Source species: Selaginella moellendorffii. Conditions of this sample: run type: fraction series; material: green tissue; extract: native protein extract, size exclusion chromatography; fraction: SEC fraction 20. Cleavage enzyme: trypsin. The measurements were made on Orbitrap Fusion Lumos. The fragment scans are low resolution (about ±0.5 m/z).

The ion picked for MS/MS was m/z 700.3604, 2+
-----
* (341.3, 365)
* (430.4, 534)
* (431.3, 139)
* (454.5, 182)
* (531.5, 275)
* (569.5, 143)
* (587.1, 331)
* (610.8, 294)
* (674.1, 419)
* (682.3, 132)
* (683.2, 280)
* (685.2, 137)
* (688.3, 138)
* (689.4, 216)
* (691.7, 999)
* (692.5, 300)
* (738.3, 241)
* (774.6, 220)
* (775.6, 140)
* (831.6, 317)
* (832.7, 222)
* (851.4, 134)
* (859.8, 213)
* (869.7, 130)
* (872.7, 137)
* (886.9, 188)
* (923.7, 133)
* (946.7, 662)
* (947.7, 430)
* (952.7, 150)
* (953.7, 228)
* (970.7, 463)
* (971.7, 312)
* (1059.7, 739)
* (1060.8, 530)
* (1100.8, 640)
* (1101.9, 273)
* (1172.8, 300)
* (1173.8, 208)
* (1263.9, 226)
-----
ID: NLLLDGN(deam)GATPEGK [0.95]
Modifications: deamidation on N7 | Formula: C59H98N16O23 | Explained intensity: 64% | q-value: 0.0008 | Neutral mass: 1398.706 Da
Ion assignments:
-----
* (341.3, 365) (b3)
* (430.4, 534) (y4)
* (431.3, 139) (y4 iso1)
* (454.5, 182) (b4)
* (531.5, 275) (y5)
* (569.5, 143) (b5)
* (587.1, 331) (y12^2)
* (610.8, 294) (unassigned)
* (674.1, 419) (unassigned)
* (682.3, 132) (unassigned)
* (683.2, 280) (unassigned)
* (685.2, 137) (unassigned)
* (688.3, 138) (unassigned)
* (689.4, 216) (unassigned)
* (691.7, 999) (precursor-H2O^2)
* (692.5, 300) (unassigned)
* (738.3, 241) (unassigned)
* (774.6, 220) (y8)
* (775.6, 140) (y8 iso1)
* (831.6, 317) (y9)
* (832.7, 222) (unassigned)
* (851.4, 134) (unassigned)
* (859.8, 213) (unassigned)
* (869.7, 130) (b9)
* (872.7, 137) (unassigned)
* (886.9, 188) (unassigned)
* (923.7, 133) (unassigned)
* (946.7, 662) (y10)
* (947.7, 430) (y10 iso1)
* (952.7, 150) (b10-H2O)
* (953.7, 228) (b10-NH3)
* (970.7, 463) (b10)
* (971.7, 312) (b10 iso1)
* (1059.7, 739) (y11)
* (1060.8, 530) (y11 iso1)
* (1100.8, 640) (unassigned)
* (1101.9, 273) (unassigned)
* (1172.8, 300) (y12)
* (1173.8, 208) (y12 iso1)
* (1263.9, 226) (unassigned)
-----